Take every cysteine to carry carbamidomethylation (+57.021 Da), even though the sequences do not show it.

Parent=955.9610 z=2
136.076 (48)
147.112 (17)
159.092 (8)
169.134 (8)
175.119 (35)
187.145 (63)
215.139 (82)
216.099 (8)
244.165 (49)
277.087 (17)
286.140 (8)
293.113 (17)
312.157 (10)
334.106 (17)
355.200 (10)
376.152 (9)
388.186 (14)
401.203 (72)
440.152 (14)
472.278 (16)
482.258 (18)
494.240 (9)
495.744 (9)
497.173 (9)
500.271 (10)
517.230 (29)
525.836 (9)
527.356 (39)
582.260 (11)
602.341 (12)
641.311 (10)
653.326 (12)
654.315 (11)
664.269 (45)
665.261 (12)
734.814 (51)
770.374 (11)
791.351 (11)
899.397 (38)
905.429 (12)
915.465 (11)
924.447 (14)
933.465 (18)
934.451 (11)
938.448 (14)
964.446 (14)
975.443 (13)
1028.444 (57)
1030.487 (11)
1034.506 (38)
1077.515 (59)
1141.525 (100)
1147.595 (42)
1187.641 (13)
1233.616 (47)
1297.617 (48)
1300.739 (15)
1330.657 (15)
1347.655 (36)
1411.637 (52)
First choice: TLADVNGVIEEEFTM[Oxidation]AR
Chance of being right: 99%
PTMs: oxidation on M15
Explained intensity: 53%
Fragment ions:
136.076 (48) ?
147.112 (17) ?
159.092 (8) ?
169.134 (8) ?
175.119 (35) y1
187.145 (63) a2
215.139 (82) b2
216.099 (8) ?
244.165 (49) ?
277.087 (17) ?
286.140 (8) int. ADV
293.113 (17) ?
312.157 (10) ?
334.106 (17) ?
355.200 (10) ?
376.152 (9) ?
388.186 (14) ?
401.203 (72) b4
440.152 (14) ?
472.278 (16) a5
482.258 (18) b5-H2O
494.240 (9) y4
495.744 (9) ?
497.173 (9) ?
500.271 (10) b5
517.230 (29) ?
525.836 (9) ?
527.356 (39) ?
582.260 (11) ?
602.341 (12) ?
641.311 (10) y5
653.326 (12) b7-H2O
654.315 (11) b7-NH3
664.269 (45) ?
665.261 (12) ?
734.814 (51) ?
770.374 (11) ?
791.351 (11) ?
899.397 (38) y7
905.429 (12) y16^2+
915.465 (11) ?
924.447 (14) ?
933.465 (18) ?
934.451 (11) ?
938.448 (14) ?
964.446 (14) ?
975.443 (13) ?
1028.444 (57) y8
1030.487 (11) ?
1034.506 (38) ?
1077.515 (59) y9-CH4SO
1141.525 (100) y9
1147.595 (42) ?
1187.641 (13) ?
1233.616 (47) y11-CH4SO
1297.617 (48) y11
1300.739 (15) ?
1330.657 (15) ?
1347.655 (36) y12-CH4SO
1411.637 (52) y12

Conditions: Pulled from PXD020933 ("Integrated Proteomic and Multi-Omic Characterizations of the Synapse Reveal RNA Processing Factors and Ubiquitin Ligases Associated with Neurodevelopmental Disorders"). Species listed for the study: Homo sapiens and Mus musculus. The sample: strain: hiPSC-derived induced neurons; material: induced neurons; time: 3 weeks; extract: postsynaptic density fraction. The peptides come from proteins digested with trypsin. Spectra were acquired by HCD fragmentation; the instrument was Q Exactive.